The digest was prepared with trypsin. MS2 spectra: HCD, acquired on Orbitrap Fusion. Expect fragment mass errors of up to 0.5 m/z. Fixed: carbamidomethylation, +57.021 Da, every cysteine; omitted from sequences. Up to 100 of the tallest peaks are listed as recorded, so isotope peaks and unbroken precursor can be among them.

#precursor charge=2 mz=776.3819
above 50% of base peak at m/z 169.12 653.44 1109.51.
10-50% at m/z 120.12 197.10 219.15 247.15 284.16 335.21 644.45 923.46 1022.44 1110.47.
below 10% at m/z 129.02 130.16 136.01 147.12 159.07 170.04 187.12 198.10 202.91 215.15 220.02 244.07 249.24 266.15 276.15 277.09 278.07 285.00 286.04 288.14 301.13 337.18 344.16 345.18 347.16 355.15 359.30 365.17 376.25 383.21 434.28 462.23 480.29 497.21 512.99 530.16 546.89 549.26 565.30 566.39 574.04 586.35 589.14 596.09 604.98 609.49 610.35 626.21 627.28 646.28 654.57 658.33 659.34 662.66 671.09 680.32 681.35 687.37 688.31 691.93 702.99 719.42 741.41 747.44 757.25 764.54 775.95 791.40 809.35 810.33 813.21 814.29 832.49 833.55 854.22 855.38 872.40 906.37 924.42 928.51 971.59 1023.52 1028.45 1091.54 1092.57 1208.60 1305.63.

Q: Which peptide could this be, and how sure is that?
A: FVPVSVNEDMVGMK - 0.99

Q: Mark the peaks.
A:
| m/z | ion |
|---|---|
| 129.02 | y1-H2O |
| 147.12 | y1 |
| 219.15 | a2 |
| 247.15 | b2 |
| 278.07 | y2 |
| 335.21 | y3 |
| 344.16 | b3 |
| 434.28 | y4 |
| 565.30 | y5 |
| 566.39 | y5 13C |
| 644.45 | y12-H2O++ |
| 653.44 | y12++ |
| 680.32 | y6 |
| 681.35 | y6 13C |
| 702.99 | y13++ |
| 809.35 | y7 |
| 810.33 | y7 13C |
| 872.40 | b8 |
| 906.37 | y8-NH3 |
| 923.46 | y8 |
| 924.42 | y8 13C |
| 1022.44 | y9 |
| 1023.52 | y9 13C |
| 1109.51 | y10 |
| 1110.47 | y10 13C |

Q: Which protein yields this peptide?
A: 30S ribosomal protein S19 (rpsS, A0ABU5LV97, Sphingomonas sanguinis), residues 58 to 71 (other genes whose proteins hold it: 1).

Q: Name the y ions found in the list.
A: y1, y2, y3, y4, y5, y6, y7, y8, y9, y10, y12 and y13.

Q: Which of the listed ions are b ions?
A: b2, b3 and b8.